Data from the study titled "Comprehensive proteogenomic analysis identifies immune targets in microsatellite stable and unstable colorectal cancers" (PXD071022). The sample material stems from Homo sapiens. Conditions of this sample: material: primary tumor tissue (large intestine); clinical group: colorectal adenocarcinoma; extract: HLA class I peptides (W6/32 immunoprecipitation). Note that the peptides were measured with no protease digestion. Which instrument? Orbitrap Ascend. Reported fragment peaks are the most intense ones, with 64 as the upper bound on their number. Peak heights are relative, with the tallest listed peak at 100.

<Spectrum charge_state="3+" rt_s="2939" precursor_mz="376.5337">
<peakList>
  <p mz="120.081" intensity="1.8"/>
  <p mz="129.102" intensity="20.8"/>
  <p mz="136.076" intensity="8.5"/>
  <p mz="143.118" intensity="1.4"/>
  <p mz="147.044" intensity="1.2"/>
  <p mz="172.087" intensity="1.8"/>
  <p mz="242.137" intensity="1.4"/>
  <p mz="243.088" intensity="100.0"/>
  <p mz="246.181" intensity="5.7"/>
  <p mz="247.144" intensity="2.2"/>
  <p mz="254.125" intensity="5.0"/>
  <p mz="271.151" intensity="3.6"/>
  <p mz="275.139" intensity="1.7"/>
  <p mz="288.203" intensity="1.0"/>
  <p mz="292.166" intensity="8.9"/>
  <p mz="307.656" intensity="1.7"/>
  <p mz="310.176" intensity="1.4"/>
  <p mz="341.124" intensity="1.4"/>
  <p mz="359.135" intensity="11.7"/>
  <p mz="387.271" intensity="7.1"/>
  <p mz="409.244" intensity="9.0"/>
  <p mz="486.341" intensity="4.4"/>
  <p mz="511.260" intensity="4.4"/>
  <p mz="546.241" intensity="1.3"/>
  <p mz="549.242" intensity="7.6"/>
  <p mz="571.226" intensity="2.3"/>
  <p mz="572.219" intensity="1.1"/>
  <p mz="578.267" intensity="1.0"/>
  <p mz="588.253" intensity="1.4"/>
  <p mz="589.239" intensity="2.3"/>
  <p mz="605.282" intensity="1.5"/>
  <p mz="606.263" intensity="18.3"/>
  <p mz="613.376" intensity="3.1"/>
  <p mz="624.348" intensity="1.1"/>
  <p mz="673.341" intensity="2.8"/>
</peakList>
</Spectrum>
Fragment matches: 606.263 b5; 409.244 y3; 136.076 Imm-Y; 549.242 b4; 246.181 y2; 254.125 b2-NH3; 271.151 b2; 589.239 b5-NH3; 588.253 b5-H2O; 578.267 a5
Leading candidate: NRYDGIYKV (confidence 99%)
Chemical formula: C51H78N14O15
Intensity explained: 25%
Bond coverage: 5 of 8
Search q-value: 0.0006
Observed mass: 1126.579 Da
Residues whose order the peaks leave open: N1-R2, Y3-D4, K8-V9